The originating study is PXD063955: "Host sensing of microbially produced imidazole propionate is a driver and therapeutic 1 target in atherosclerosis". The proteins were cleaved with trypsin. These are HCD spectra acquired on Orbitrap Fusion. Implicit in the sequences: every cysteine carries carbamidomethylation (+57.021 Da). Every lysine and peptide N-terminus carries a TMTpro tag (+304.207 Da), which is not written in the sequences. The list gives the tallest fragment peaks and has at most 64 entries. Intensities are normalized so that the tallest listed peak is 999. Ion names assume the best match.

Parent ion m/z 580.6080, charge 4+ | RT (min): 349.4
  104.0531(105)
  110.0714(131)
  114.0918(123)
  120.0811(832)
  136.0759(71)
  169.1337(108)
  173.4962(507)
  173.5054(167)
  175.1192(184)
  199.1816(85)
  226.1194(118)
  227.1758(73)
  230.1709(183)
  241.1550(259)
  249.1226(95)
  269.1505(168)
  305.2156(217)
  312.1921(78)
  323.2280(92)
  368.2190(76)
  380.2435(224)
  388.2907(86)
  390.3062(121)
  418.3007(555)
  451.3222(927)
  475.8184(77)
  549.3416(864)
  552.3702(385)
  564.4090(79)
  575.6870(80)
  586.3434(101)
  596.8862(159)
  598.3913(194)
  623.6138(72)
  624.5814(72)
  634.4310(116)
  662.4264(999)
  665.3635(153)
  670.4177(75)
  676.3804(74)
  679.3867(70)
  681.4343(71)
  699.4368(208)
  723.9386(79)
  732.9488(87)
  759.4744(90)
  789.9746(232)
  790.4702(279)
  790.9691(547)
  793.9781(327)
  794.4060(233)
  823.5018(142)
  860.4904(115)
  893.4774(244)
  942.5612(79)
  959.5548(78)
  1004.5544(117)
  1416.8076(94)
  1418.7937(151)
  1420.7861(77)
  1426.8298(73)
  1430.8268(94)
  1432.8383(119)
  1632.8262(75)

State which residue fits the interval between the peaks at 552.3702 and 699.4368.
The distance between the peaks is 147.0666, which fits the residue mass of phenylalanine (F), 147.0684.

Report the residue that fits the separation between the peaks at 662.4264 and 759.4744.
The residue matching the gap of 97.0480 is proline (P), residue mass 97.0528.

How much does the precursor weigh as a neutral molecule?
2318.403 Da, obtained as 4 × (m/z − 1.00728).

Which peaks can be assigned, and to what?
y1 = 451.32; y2 = 552.37; y3 = 699.44; y6 = 942.56; b1 = 418.30; b2 = 549.34; b3 = 662.43; b4 = 759.47; y3-H2O = 681.43; y11-NH3++ = 723.94; a1 = 390.31; a3 = 634.43; int FT = 249.12; int PLT = 312.19; imm M = 104.05; imm F = 120.08; tag ion = 305.22

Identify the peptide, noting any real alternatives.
{"LMLPPPPLTISGVFTK": "very high"}

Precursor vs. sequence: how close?
Referenced to the computed m/z of 580.6056, the error is +4.1 ppm.

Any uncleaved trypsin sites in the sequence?
The peptide contains none.

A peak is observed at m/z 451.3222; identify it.
The signal at m/z 451.3222 is annotated y1: the last residue (K), charge 1+.